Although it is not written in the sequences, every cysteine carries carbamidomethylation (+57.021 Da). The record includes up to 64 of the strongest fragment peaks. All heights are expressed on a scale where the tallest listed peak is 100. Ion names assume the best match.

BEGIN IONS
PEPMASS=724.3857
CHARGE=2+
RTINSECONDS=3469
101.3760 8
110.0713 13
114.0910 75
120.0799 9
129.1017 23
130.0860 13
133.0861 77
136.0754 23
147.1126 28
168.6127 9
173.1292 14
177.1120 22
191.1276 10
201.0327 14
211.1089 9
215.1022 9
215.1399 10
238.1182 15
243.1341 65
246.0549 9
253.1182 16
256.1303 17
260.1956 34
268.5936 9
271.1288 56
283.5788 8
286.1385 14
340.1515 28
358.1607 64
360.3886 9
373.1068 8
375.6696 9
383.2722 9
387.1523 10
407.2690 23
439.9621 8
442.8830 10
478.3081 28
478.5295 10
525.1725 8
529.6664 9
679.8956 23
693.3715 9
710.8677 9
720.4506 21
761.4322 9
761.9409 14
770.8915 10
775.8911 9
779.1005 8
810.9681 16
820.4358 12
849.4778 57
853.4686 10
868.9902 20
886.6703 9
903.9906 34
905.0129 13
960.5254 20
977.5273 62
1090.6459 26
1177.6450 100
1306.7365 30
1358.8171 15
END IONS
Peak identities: [(147.1126, "y1 +K"), (260.1956, "y2 +L"), (407.2690, "y3 +F"), (478.3081, "y4 +A"), (849.4778, "y7 +EEI"), (977.5273, "y8 +Q"), (1177.6450, "y10 +SL"), (271.1288, "b2 +[Acetyl]-VE"), (358.1607, "b3 +S"), (129.1017, "y1-H2O"), (130.0860, "y1-NH3"), (253.1182, "b2-H2O"), (340.1515, "b3-H2O"), (114.0910, "a1"), (243.1341, "a2"), (387.1523, "int. QEE"), (120.0799, "imm(F)")]
Candidates, best first:
#1 [Acetyl]-VESLQEEIAFLK - 99%
PTMs: acetylation on the N-terminus
Elemental formula: C66H106N14O22
Theoretical neutral mass: 1446.7606 Da
Precursor error: -2.6 ppm
Matched intensity: 50%
Taxon: Homo sapiens
Neutral mass: 1446.757 Da
Order not fixed by the main ion series: V1-E2, E6-I8

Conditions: The sample derives from Homo sapiens. Proteolysis was carried out with trypsin. Fragmentation by HCD.